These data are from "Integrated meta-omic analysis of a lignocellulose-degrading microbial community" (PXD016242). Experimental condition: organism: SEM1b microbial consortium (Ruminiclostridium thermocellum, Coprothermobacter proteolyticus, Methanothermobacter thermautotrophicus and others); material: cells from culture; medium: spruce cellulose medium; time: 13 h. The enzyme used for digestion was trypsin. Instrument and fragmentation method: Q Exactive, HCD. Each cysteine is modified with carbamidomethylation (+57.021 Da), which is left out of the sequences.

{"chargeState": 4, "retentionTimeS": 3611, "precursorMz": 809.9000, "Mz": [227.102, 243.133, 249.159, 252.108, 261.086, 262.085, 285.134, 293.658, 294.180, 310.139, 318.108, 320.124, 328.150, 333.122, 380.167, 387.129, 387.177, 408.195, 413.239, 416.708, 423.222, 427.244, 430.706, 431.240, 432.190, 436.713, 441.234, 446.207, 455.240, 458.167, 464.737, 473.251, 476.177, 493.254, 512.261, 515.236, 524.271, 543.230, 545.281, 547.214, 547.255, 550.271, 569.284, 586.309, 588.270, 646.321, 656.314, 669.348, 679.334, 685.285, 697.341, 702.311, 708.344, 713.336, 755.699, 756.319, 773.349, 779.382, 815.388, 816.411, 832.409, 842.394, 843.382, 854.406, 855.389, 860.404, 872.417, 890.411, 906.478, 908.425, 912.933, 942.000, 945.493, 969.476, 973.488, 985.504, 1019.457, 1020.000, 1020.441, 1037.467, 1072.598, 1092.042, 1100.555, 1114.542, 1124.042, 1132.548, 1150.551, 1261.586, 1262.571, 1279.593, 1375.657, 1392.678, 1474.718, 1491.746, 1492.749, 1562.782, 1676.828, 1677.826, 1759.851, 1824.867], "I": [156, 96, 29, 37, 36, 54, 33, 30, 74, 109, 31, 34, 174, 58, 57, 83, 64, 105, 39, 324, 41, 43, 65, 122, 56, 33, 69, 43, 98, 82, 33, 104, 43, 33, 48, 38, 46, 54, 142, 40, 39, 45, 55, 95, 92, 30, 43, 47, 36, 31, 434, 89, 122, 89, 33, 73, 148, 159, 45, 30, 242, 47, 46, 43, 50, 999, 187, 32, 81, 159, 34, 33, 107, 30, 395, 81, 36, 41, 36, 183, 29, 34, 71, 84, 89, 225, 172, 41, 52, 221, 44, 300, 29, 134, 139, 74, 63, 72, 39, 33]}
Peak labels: PE internal 227.102; IE internal 243.133; NH internal 252.108; M(+15.99)N internal 262.085; HF internal 285.134; y2 294.180; PET-18 internal 310.139; PET internal 328.150; M(+15.99)NA internal 333.122; HGGQ internal 380.167; AVIE internal 413.239; a4 427.244; b8^2+ 430.706; y3 431.240; M(+15.99)NAV internal 432.190; IPET internal 441.234; y7-17^2+ 446.207; b4 455.240; b5 512.261; y4 545.281; b6 569.284; PETLM(+15.99) internal 588.270; y16^3+ 646.321; a7 669.348; b7-18 679.334; b7 697.341; PETLM(+15.99)N internal 702.311; y5 708.344; y6 779.382; a8 832.409; b8-18 842.394; b8-17 843.382; b8 860.404; y7-18 890.411; y7 908.425; a9 945.493; b9 973.488; y8-18 1019.457; y8-17 1020.441; y8 1037.467; b20-17^2+ 1092.042; b20^2+ 1100.555; y19-17^2+ 1124.042; y19^2+ 1132.548; y9 1150.551; y10-18 1261.586; y10-17 1262.571; y10 1279.593; y11-17 1375.657; y11 1392.678; y12-17 1474.718; y12 1491.746; y12 isotope 1492.749; y13 1562.782; y14 1676.828; y14 isotope 1677.826
Peptide call: FGIHGGQYIPETLM(+15.99)NAVIELEEAYNHFK
Reliability: 99%
Not ruled out: -
Molecular formula: C148H218N36O44S | Calculated monoisotopic mass: 3235.5648 Da | Matched intensity: 71% | Bond coverage: 20 of 27 | Protein: Tryptophan synthase beta chain (trpB, A3DFB4) | Residues: 6-33 | Taxon: Acetivibrio thermocellus | Stretches of unproven order: F1-H4, P10-T12, L13-M14, F27-K28